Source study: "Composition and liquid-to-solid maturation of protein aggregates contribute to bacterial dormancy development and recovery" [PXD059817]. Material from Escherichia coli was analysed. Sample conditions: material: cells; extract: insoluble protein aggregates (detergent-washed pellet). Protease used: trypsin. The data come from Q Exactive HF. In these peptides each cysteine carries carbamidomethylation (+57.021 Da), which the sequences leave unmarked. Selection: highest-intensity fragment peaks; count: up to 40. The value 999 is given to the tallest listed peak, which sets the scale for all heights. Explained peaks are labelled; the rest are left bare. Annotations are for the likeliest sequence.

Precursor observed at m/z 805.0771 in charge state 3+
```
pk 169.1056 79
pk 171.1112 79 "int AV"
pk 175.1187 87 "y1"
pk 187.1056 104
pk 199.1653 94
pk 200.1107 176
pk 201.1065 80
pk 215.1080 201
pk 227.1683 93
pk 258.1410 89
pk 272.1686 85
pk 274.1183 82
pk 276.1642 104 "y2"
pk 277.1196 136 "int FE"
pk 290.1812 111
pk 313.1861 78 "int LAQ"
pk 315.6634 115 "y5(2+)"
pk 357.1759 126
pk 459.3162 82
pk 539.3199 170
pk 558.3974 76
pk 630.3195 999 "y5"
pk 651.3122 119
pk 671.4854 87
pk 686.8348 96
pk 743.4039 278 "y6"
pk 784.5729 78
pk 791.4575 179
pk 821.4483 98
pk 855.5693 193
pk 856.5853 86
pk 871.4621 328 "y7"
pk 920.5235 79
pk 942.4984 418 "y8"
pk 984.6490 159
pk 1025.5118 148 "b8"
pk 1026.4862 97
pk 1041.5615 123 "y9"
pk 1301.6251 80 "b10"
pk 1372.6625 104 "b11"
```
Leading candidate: LLAQICYYFEAVAQLPQETR, 90%
PTMs: only the fixed ones
Theoretical neutral mass: 2412.2148 Da
Backbone bonds with an ion: 9 of 19
Measured neutral mass: 2412.209 Da